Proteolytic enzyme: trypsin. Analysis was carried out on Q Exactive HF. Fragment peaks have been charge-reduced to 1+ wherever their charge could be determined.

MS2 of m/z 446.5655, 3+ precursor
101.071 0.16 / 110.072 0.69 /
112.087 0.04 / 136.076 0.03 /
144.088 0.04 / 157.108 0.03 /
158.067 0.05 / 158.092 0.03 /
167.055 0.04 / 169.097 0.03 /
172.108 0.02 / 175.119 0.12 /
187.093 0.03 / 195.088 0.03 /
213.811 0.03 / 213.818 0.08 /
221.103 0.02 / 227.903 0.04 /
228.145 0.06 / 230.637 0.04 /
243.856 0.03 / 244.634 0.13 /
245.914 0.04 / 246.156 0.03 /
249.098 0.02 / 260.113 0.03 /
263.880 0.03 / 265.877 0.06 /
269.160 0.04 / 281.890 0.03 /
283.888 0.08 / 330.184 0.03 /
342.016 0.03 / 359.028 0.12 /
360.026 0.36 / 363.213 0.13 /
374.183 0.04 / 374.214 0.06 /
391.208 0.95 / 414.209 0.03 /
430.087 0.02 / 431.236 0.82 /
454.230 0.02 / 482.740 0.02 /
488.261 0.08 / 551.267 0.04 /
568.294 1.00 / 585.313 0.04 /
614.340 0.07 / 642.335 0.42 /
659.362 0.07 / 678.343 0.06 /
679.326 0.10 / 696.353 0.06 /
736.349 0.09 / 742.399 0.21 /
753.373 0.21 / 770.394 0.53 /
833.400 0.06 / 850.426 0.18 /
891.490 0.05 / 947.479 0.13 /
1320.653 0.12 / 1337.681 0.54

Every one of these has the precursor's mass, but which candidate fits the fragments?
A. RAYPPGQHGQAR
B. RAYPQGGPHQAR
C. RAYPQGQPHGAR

Candidate A: RAYPPGQHGQAR. Matching the b and y ions to the spectrum gives 18 for A, 11 for B and 8 for C.

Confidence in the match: 0.99
Explained peaks: 101.071 = imm Q, 110.072 = imm H, 112.087 = imm R-NH3, 136.076 = imm Y, 157.108 = y1-H2O, 158.092 = y1-NH3, 175.119 = y1, 195.088 = int. HG, 228.145 = b2, 244.634 = b4^2, 246.156 = y2, 363.213 = a3, 374.183 = b3-NH3, 374.214 = y3, 391.208 = b3, 414.209 = y4-NH3, 431.236 = y4, 454.230 = b8^2, 482.740 = b9^2, 488.261 = b4, 551.267 = y5-NH3, 568.294 = y5, 585.313 = b5, 614.340 = a6, 642.335 = b6, 679.326 = y6-NH3, 696.353 = y6, 736.349 = y7-NH3, 742.399 = a7, 753.373 = y7, 770.394 = b7, 833.400 = y8-NH3, 850.426 = y8, 947.479 = y9, 1337.681 = precursor